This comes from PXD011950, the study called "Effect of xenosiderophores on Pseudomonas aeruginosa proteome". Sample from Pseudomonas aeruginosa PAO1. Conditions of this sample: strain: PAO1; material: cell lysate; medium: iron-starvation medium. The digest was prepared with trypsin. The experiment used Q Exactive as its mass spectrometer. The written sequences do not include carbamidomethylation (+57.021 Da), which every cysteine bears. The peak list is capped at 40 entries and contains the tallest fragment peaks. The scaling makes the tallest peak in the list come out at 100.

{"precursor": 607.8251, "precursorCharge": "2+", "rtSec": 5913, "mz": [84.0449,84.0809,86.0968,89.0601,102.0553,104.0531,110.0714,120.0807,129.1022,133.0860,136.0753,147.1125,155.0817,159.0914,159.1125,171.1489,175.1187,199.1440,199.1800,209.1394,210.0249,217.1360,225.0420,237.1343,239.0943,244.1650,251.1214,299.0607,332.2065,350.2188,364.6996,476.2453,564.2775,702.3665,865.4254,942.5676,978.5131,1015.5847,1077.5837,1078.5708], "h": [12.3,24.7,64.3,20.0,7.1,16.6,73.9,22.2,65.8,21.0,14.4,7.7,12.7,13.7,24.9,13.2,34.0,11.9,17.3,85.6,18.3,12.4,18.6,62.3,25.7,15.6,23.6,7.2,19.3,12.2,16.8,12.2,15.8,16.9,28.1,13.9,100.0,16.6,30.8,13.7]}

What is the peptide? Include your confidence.
HVIYNVWQR, probability 99%

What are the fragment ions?
84.0449 imm(Q-NH3), 86.0968 imm(L/I), 110.0714 imm(H), 136.0753 imm(Y), 159.0914 imm(W), 175.1187 y1, 209.1394 a2, 237.1343 b2, 332.2065 b3-H2O, 350.2188 b3, 702.3665 y5, 865.4254 y6, 978.5131 y7, 1077.5837 y8

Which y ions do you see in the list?
y1, y5, y6, y7 and y8.

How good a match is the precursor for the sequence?
Against the calculated m/z of 607.8251, the error is 0.0 ppm.

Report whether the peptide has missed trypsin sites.
None.

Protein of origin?
Chitin-binding protein CbpD (cbpD, Q9I589), residues 186 to 194.